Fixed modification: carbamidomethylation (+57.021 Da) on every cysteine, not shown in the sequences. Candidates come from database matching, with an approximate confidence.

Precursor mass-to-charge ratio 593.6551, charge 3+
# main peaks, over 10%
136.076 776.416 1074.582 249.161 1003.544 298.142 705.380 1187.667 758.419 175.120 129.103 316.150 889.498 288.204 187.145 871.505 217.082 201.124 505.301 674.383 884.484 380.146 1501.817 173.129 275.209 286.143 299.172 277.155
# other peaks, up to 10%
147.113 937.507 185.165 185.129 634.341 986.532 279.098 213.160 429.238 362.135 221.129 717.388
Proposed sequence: IYDTVLANLAAETEKK (firm)
Chemical formula: C79H131N19O27
Theoretical neutral mass: 1777.9462 Da
Error: -1.5 ppm
Share of listed intensity explained: 82%
Protein: Polyketide cyclase / dehydrase and lipid transport (SRIMR7_07185, A0ABY3YVW3)
Protein positions: 133-148
Species: Streptomyces rimosus
Precursor neutral mass: 1777.943 Da
Residues whose order the peaks leave open: I1-Y2, D3-V5, T13-E14
Matched peaks:
- 129.103: y1-H2O
- 136.076: Imm-Y
- 147.113: y1
- 173.129: internal TV-CO
- 185.129: internal LA
- 185.165: internal VL-CO
- 201.124: internal TV
- 213.160: internal VL
- 217.082: internal DT
- 249.161: a2
- 275.209: y2
- 277.155: b2
- 279.098: internal YD
- 298.142: internal DTV-H2O
- 299.172: internal LAN
- 316.150: internal DTV
- 362.135: internal YDT-H2O
- 380.146: internal YDT
- 429.238: internal DTVL
- 505.301: y4
- 634.341: y5
- 705.380: b6
- 758.419: b7-H2O
- 776.416: b7
- 889.498: y8
- 986.532: b9-NH3
- 1003.544: b9
- 1074.582: b10
- 1187.667: y11

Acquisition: Taxonomy: Streptomyces rimosus subsp. rimosus. The sample: material: cells. Cleaved with trypsin. The instrument in this experiment was Q Exactive HF. Fragment peaks have been charge-reduced to 1+ wherever their charge could be determined.